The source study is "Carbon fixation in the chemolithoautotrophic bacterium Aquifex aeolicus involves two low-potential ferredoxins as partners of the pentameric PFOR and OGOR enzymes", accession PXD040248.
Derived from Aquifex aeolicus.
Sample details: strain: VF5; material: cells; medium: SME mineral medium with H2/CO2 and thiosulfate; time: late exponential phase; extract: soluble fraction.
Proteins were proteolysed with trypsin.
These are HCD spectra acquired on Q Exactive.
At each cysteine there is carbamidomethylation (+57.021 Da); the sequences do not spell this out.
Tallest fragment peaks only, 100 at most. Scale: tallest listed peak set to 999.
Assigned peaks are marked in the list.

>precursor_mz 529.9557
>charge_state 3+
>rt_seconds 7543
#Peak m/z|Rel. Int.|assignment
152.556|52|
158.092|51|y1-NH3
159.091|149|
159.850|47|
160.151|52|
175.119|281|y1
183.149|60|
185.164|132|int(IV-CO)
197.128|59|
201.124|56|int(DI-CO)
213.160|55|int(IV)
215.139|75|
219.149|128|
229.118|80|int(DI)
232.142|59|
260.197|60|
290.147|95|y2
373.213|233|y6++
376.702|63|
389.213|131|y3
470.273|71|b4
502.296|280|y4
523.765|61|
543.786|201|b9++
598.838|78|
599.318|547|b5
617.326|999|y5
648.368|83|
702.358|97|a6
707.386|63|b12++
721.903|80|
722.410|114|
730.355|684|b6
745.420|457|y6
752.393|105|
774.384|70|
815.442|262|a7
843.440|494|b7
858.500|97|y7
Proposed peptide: ARLEEMIKDIVDR
Match confidence: very high
Alternative assignments: none in contention
Theoretical neutral mass: 1586.8450 Da
Precursor error: +0.2 ppm
Share of listed intensity explained: 79%
From protein: Chaperone protein DnaK (dnaK, O67118)
Taxon: Aquifex aeolicus
Order taken from the database: A1-E4